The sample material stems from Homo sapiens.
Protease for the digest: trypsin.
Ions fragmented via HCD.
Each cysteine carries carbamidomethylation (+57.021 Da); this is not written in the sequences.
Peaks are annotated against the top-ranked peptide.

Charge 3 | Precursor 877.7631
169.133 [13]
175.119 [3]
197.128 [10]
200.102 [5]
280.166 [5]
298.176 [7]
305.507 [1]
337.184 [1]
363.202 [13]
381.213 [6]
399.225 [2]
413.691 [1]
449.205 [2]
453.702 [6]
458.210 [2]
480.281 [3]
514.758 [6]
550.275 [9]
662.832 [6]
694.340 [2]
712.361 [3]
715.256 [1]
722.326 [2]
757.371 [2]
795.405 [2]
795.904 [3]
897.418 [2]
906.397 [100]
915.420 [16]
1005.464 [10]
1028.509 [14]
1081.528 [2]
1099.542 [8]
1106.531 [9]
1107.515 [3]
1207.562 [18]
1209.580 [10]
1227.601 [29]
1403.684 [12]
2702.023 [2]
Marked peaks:
- y1 +R, 175.119
- y8, 906.397
- y8 2+, 453.702
- y9 +V, 1005.464
- y11 +TT, 1207.562
- y13 +PV, 1403.684
- b9, 915.420
- b10 +L, 1028.509
- b11 +A, 1099.542
- b12 +Q, 1227.601
- y14-H2O 2+, 757.371
- b9-H2O, 897.418
- b11-H2O, 1081.528
- b12-H2O, 1209.580
- internal PV-CO, 169.133
- internal PV, 197.128
- internal AQ, 200.102
- internal PVT-H2O, 280.166
- internal PVT, 298.176
- internal PVTT, 399.225
Match: TPPPSYNSALAQPVTTVPSMGETER picked at isotope +1 (prob. 0.90)
Modifications: none
Explained intensity: 78%
Bonds covered: 8 of 24
Protein: UV radiation resistance-associated gene protein (UVRAG, Q9P2Y5)
Position in protein: 518-542
Observed mass: 2630.267 Da (M+1 peak)